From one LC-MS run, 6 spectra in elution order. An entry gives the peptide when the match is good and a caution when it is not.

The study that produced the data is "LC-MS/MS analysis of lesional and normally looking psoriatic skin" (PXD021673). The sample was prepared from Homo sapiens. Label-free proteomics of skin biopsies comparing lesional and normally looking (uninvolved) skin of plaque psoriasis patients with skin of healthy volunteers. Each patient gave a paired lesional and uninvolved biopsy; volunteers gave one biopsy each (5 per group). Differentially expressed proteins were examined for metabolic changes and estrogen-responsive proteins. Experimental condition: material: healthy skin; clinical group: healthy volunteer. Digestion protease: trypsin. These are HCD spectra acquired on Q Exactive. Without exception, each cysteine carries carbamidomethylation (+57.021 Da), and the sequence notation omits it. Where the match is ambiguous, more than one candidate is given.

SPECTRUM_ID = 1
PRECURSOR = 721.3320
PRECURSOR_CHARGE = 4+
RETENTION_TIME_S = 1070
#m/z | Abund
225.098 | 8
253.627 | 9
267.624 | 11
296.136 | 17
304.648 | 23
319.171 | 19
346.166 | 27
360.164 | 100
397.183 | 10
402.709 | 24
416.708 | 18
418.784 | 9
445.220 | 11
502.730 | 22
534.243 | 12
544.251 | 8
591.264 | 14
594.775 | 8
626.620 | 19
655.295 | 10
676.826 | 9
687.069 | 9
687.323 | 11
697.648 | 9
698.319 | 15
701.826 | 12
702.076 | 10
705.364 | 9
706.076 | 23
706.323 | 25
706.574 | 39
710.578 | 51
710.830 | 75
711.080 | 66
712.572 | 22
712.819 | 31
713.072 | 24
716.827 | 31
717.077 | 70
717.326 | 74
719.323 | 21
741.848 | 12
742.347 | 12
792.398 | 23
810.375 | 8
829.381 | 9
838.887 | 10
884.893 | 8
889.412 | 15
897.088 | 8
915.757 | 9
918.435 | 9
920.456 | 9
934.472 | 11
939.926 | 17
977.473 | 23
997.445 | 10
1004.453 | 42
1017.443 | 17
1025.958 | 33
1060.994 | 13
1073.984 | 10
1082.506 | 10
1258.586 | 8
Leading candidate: HGTTHGQIGDTTGHSHSGHGQSTQR[Deamidated]GSR, probability 0.85
Modifications: citrullination on R25
Explained intensity: 58%
Cleavages seen: 20 of 27
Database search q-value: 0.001
From protein: Filaggrin-2 (FLG2, Q5D862)
Protein positions: 1617-1644
Measured neutral mass: 2881.299 Da
Marked peaks: [(225.098, "int. HS"), (267.624, "b5^2"), (296.136, "b3"), (319.171, "y3"), (360.164, "b7^2"), (397.183, "b4"), (416.708, "b8^2"), (445.220, "b9^2"), (502.730, "b10^2"), (534.243, "b5"), (544.251, "b11-H2O^2"), (591.264, "b6"), (594.775, "b12-H2O^2"), (687.069, "y27^4"), (687.323, "y27^4 isotope"), (697.648, "b21^3"), (698.319, "y13^2"), (705.364, "y6"), (716.827, "parent-H2O^4"), (717.077, "parent-NH3^4"), (717.326, "parent-NH3^4 isotope"), (719.323, "b7"), (741.848, "y14^2"), (742.347, "y14^2 isotope"), (792.398, "y7"), (810.375, "y15^2"), (829.381, "y24^3"), (838.887, "y16^2"), (884.893, "b18^2"), (915.757, "y27^3"), (920.456, "y8"), (939.926, "y18^2"), (977.473, "y9"), (997.445, "y19^2"), (1004.453, "b10"), (1017.443, "y20-NH3^2"), (1025.958, "y20^2"), (1073.984, "y21-NH3^2"), (1082.506, "y21^2"), (1258.586, "y12")]

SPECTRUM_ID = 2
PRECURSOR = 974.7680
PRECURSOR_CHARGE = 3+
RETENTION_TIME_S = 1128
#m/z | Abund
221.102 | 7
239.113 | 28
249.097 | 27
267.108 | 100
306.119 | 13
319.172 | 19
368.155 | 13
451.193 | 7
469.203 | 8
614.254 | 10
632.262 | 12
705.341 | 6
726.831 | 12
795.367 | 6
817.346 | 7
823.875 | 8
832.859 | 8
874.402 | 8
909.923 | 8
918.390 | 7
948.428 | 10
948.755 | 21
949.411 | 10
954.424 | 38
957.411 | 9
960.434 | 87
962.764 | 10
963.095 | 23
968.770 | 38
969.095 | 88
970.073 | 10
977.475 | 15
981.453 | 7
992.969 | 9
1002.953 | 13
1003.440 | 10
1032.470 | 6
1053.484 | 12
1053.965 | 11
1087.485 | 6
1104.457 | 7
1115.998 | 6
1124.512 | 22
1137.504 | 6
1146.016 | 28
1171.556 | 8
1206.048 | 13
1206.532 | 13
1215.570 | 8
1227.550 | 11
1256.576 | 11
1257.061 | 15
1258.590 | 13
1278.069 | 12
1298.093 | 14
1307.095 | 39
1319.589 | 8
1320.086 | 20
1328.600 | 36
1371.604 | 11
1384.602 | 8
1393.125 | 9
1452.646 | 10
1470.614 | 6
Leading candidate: HETTYGQTGEATGHGHSGHGQSTQR[Deamidated]GSR, probability 0.75 / HETTYGQTGEATGHGHSGHGQ[Deamidated]STQRGSR, probability 0.05 / HETTYGQTGEATGHGHSGHGQSTQ[Deamidated]RGSR, probability 0.05
From protein: Filaggrin-2 (FLG2, Q5D862)
Protein positions: 1388-1415
Measured neutral mass: 2921.282 Da
Marked peaks for the leading candidate: [(239.113, "a2"), (249.097, "b2-H2O"), (267.108, "b2"), (319.172, "y3"), (368.155, "b3"), (451.193, "b4-H2O"), (469.203, "b4"), (614.254, "b5-H2O"), (632.262, "b5"), (726.831, "y14^2"), (795.367, "y15^2"), (817.346, "b7"), (823.875, "y16^2"), (832.859, "b16^2"), (874.402, "y17^2"), (909.923, "y18^2"), (918.390, "b8"), (957.411, "b9-H2O"), (960.434, "y9-NH3"), (968.770, "parent-H2O^3"), (969.095, "parent-NH3^3"), (977.475, "y9"), (1002.953, "y20^2"), (1053.484, "y21^2"), (1104.457, "b10"), (1137.504, "y23-NH3^2"), (1146.016, "y23^2"), (1171.556, "y11"), (1227.550, "y24^2"), (1258.590, "y12"), (1278.069, "y25^2"), (1319.589, "y26-H2O^2"), (1320.086, "y26-NH3^2"), (1328.600, "y26^2"), (1384.602, "y27-NH3^2"), (1393.125, "y27^2"), (1452.646, "y14"), (1470.614, "b14")]

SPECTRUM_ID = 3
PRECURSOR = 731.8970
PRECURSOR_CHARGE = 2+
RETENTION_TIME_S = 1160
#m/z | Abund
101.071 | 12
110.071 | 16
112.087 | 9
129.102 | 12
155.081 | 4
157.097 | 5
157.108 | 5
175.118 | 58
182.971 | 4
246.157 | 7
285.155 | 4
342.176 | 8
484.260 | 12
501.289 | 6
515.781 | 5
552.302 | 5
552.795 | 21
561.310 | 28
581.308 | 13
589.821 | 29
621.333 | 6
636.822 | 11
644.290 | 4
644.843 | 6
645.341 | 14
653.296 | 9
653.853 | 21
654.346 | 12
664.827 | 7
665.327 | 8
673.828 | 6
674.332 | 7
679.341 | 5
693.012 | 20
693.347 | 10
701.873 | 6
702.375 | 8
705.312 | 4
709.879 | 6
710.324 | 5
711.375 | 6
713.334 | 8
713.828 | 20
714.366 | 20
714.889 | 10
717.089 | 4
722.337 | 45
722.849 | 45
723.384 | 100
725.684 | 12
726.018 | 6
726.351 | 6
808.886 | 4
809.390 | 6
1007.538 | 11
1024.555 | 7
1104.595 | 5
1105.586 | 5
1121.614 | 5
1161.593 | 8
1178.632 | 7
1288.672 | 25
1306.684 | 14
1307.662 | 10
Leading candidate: GVQGPP[Oxidation]GPAGKP[Oxidation]GRR, probability 0.35
Measured neutral mass: 1461.779 Da
Marked peaks: [(101.071, "immonium Q"), (112.087, "immonium R-NH3"), (129.102, "a2"), (155.081, "int. GP"), (157.097, "b2"), (157.108, "y1-H2O"), (175.118, "y1"), (285.155, "b3"), (342.176, "b4"), (484.260, "y4-NH3"), (501.289, "y4"), (552.795, "y11-NH3^2"), (561.310, "y11^2"), (581.308, "y12-NH3^2"), (589.821, "y12^2"), (644.843, "b14^2"), (645.341, "y13-NH3^2"), (653.853, "y13^2"), (723.384, "parent-NH3^2"), (1007.538, "y10-NH3"), (1024.555, "y10"), (1104.595, "y11-NH3"), (1121.614, "y11"), (1178.632, "y12"), (1288.672, "b14"), (1306.684, "y13")]

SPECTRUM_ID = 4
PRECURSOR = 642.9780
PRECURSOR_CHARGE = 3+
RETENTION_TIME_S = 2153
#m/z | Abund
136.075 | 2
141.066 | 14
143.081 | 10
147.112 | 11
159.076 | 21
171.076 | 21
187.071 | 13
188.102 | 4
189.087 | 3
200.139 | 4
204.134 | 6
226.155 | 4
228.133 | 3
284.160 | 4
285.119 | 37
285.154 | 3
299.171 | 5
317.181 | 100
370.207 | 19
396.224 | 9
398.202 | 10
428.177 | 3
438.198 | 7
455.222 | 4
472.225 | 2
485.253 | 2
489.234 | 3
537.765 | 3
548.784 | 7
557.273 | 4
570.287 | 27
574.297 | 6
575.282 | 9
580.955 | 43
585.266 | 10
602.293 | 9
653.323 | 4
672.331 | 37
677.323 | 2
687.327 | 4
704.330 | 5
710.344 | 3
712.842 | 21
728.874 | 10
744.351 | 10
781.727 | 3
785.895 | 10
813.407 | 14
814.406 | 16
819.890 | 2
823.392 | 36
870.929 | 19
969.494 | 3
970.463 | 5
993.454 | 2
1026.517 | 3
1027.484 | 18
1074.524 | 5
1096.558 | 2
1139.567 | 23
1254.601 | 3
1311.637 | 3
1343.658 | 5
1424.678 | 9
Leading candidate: GEP[Oxidation]GNIGFP[Oxidation]GPKGPTGDP[Oxidation]GK, probability 0.90
Modifications: oxidation on P3, oxidation on P9 and oxidation on P18
Explained intensity: 67%
Cleavages seen: 14 of 19
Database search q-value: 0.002
From protein: Collagen alpha-2(I) chain (COL1A2, P08123)
Protein positions: 487-506
Measured neutral mass: 1925.912 Da
Marked peaks: [(143.081, "int. P[Oxidation]G-CO"), (147.112, "y1"), (159.076, "a2"), (171.076, "int. P[Oxidation]G"), (187.071, "b2"), (200.139, "int. NI-CO"), (204.134, "y2"), (226.155, "int. PK"), (228.133, "int. NI"), (285.119, "int. P[Oxidation]GN"), (285.154, "int. GNI"), (299.171, "y3-H2O"), (317.181, "y3"), (396.224, "int. P[Oxidation]GPK"), (398.202, "int. P[Oxidation]GNI"), (455.222, "int. P[Oxidation]GNIG"), (485.253, "y10^2"), (489.234, "y5"), (570.287, "y12^2"), (580.955, "y18^3"), (602.293, "int. P[Oxidation]GNIGF"), (672.331, "y14^2"), (687.327, "y7"), (728.874, "y15^2"), (744.351, "y8"), (785.895, "y16^2"), (814.406, "y17^2"), (870.929, "y18^2"), (969.494, "y10"), (1026.517, "y11"), (1139.567, "y12"), (1343.658, "y14")]

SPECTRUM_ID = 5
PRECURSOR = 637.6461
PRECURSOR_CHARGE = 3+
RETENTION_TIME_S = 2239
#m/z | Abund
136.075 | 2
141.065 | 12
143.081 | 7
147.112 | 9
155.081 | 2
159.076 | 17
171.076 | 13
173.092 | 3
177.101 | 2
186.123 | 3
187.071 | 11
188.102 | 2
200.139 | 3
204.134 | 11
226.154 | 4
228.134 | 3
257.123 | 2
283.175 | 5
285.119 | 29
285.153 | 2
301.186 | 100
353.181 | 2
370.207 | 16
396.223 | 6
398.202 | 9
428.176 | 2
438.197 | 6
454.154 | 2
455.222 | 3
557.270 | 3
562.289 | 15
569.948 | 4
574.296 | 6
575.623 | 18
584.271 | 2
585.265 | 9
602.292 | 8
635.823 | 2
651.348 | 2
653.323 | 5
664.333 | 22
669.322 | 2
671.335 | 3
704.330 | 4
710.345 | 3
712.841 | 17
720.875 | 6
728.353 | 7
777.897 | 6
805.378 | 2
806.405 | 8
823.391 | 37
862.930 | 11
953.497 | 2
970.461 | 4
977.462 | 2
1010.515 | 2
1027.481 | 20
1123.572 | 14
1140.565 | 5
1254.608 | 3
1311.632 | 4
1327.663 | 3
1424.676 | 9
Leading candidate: GEP[Oxidation]GNIGFP[Oxidation]GPKGPTGDPGK, probability 0.90
Modifications: oxidation on P3 and oxidation on P9
Explained intensity: 68%
Cleavages seen: 15 of 19
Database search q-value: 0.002
From protein: Collagen alpha-2(I) chain (COL1A2, P08123)
Protein positions: 487-506
Measured neutral mass: 1909.916 Da
Marked peaks: [(143.081, "int. P[Oxidation]G-CO"), (147.112, "y1"), (155.081, "int. GP"), (159.076, "a2"), (171.076, "int. P[Oxidation]G"), (186.123, "y2-H2O"), (187.071, "b2"), (200.139, "int. NI-CO"), (204.134, "y2"), (226.154, "int. PK"), (228.134, "int. NI"), (283.175, "y3-H2O"), (285.119, "int. P[Oxidation]GN"), (285.153, "int. GNI"), (301.186, "y3"), (396.223, "int. P[Oxidation]GPK"), (398.202, "y4-H2O"), (454.154, "b5-NH3"), (455.222, "y5-H2O"), (562.289, "y12^2"), (575.623, "y18^3"), (584.271, "b6"), (602.292, "int. P[Oxidation]GNIGF"), (635.823, "y13^2"), (653.323, "y7-H2O"), (664.333, "y14^2"), (669.322, "b14^2"), (671.335, "y7"), (710.345, "y8-H2O"), (720.875, "y15^2"), (728.353, "y8"), (777.897, "y16^2"), (806.405, "y17^2"), (862.930, "y18^2"), (953.497, "y10"), (1010.515, "y11"), (1123.572, "y12"), (1327.663, "y14")]

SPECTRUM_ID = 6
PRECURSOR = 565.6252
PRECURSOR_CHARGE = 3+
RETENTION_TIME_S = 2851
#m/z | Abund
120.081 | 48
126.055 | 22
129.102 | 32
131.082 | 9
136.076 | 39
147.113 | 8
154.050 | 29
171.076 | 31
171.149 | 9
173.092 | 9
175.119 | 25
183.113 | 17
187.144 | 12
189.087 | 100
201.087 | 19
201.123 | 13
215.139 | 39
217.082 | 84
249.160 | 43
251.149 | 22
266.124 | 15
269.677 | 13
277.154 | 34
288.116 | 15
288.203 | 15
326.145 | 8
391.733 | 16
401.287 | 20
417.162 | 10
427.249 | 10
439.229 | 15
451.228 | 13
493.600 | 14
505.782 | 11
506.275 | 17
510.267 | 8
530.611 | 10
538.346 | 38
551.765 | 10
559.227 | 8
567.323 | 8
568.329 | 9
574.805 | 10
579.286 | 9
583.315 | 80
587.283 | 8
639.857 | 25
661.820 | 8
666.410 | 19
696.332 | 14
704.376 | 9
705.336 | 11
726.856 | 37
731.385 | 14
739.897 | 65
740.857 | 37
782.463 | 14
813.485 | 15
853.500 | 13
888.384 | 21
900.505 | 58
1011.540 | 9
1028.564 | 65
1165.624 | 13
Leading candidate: SEAEIHQSFQHLLR, probability 0.99
Modifications: none
Explained intensity: 58%
Cleavages seen: 11 of 13
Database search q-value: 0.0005
From protein: Alpha-1-antichymotrypsin (SERPINA3, P01011)
Protein positions: 111-124
Measured neutral mass: 1693.854 Da
Marked peaks: [(120.081, "immonium F"), (173.092, "int. EA-CO"), (175.119, "y1"), (189.087, "a2"), (201.087, "int. EA"), (217.082, "b2"), (251.149, "int. IH"), (266.124, "int. HQ"), (269.677, "y4^2"), (288.116, "b3"), (288.203, "y2"), (401.287, "y3"), (417.162, "b4"), (451.228, "int. AEIH"), (493.600, "y12^3"), (505.782, "y8-H2O^2"), (506.275, "y8-NH3^2"), (538.346, "y4"), (574.805, "y9-NH3^2"), (583.315, "y9^2"), (639.857, "y10^2"), (666.410, "y5"), (704.376, "y11^2"), (731.385, "y12-NH3^2"), (739.897, "y12^2"), (900.505, "y7"), (1011.540, "y8-NH3"), (1028.564, "y8"), (1165.624, "y9")]